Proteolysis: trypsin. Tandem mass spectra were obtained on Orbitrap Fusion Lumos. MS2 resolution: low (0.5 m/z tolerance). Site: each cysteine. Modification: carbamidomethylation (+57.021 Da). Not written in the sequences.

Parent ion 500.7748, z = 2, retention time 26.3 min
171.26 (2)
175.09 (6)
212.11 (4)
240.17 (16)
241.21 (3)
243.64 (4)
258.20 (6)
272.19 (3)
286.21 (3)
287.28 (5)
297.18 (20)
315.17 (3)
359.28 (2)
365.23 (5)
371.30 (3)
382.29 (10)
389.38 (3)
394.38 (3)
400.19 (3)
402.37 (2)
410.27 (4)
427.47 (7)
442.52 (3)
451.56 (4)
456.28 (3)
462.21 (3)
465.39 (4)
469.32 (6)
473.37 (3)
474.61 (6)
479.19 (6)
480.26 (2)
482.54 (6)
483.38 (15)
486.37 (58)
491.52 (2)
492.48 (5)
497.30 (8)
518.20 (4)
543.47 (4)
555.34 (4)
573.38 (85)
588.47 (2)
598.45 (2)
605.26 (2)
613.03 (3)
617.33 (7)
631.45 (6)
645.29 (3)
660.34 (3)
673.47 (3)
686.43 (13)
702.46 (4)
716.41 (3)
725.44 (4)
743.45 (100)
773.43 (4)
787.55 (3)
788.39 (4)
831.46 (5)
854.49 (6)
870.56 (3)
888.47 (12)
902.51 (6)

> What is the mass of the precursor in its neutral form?
First m/z − 1.00728, then × 2: 999.535 Da.

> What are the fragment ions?
y1 +R = 175.09, y3 +TL = 389.38, y4 +P = 486.37, y5 +S = 573.38, y6 +L = 686.43, y7 +G = 743.45, b2 +EQ = 258.20, b3 +G = 315.17, y3-18 = 371.30, y4-17 = 469.32, y5-18 = 555.34, y7-18 = 725.44, y8-17 = 854.49, b2-18 = 240.17, b3-18 = 297.18, b4-18 = 410.27, b5-18 = 497.30

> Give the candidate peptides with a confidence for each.
EQGLSPTLR
Match confidence: 0.99

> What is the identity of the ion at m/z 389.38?
Ion y3 is the peak at m/z 389.38: the last 3 residues (TLR), charge 1+.

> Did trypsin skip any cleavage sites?
None.

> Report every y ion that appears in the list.
y1, y3, y4, y5, y6 and y7.